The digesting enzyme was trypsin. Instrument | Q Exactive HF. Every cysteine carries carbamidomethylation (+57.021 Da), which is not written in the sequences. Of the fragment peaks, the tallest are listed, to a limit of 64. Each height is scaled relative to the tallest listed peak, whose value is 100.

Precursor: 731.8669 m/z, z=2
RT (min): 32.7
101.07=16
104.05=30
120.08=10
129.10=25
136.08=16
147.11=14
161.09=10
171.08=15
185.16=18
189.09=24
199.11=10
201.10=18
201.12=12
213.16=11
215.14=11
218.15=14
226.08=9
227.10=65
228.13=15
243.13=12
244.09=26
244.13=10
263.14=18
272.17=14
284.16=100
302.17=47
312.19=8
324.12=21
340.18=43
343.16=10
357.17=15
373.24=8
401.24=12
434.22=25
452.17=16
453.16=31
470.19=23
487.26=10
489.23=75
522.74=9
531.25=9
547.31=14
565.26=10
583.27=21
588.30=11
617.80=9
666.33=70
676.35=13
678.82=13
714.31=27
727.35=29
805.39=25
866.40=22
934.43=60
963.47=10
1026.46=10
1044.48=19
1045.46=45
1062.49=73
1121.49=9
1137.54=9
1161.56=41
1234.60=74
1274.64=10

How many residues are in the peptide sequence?
Length: 13 residues.

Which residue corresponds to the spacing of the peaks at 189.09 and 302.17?
Taking the difference yields 113.08, in agreement with leucine or isoleucine (L/I), residue mass 113.08.

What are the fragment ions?
y1 = 147.11, y2 = 218.15, y4 = 434.22, y5 = 547.31, y6 = 676.35, y7 = 805.39, y8 = 934.43, y9 = 1062.49, y10 = 1161.56, y11 = 1274.64, b2 = 189.09, b3 = 302.17, b4 = 401.24, y1-H2O = 129.10, y2-NH3 = 201.12, y9-H2O = 1044.48, y9-NH3 = 1045.46, y9-H2O 2+ = 522.74, b2-H2O = 171.08, b3-H2O = 284.16, a2 = 161.09, a4 = 373.24, int VQE = 357.17, imm Q = 101.07

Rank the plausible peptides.
* STLVQEEELSEAK - 0.99

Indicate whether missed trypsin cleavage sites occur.
Zero.

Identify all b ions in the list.
b2, b3 and b4.